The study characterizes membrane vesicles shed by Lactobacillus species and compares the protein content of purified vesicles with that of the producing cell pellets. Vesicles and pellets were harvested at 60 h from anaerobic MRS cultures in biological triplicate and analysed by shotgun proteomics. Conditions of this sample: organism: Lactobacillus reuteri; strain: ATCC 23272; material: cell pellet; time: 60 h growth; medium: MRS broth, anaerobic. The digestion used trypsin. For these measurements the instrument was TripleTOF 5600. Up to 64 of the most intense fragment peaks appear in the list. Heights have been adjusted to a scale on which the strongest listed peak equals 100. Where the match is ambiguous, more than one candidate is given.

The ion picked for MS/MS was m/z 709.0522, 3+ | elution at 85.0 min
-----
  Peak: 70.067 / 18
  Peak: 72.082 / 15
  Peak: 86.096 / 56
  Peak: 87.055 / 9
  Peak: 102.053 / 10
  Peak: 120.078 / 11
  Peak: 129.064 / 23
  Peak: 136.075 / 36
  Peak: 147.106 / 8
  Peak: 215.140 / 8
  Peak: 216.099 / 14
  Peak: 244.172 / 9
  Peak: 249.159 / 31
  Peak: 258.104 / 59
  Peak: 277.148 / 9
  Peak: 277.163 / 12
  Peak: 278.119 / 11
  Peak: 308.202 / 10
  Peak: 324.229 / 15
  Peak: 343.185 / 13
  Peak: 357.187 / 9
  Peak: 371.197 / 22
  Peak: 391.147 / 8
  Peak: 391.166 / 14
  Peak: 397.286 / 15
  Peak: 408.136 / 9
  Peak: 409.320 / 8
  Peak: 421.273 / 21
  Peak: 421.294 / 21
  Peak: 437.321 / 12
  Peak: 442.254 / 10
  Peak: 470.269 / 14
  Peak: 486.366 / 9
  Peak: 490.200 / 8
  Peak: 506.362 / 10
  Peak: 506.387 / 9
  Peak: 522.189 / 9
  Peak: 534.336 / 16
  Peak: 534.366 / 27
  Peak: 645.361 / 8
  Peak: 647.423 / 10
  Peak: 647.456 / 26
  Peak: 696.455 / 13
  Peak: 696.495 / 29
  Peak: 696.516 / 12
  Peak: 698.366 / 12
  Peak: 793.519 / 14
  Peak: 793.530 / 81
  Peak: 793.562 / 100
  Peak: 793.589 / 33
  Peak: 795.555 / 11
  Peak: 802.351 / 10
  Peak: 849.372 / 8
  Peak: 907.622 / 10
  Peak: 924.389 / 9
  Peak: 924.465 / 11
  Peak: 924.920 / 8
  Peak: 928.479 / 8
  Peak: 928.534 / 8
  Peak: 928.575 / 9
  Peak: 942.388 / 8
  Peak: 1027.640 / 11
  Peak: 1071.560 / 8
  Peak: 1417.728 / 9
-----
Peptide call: GAEIVDLDEYNLPPLLIIK - 90%
Error: -17.4 ppm
Explained intensity: 49%
Backbone bonds with an ion: 8 of 18
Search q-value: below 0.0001
Source protein: Arginine--tRNA ligase (argS, A5VL03)
Location: 281-299
Organism: Limosilactobacillus reuteri
Precursor neutral mass: 2124.135 Da
Order not fixed by the main ion series: G1-A2, D6-L7, D8-L12, P14-L15, L16-K19
Peak annotations: y4 at 486.366, y6 at 696.495, y7 at 793.562, y7^2+ at 397.286, b2 at 129.064, b3 at 258.104, b4 at 371.197, b5 at 470.269, b7 at 698.366, b9-18 at 924.465, int LPP at 308.202, int PLL at 324.229, int DEY at 408.136, int DEYN at 522.189, int PPLLI at 534.366, int PPLLII at 647.456, P immonium at 70.067, V immonium at 72.082, L/I immonium at 86.096, N immonium at 87.055, E immonium at 102.053, Y immonium at 136.075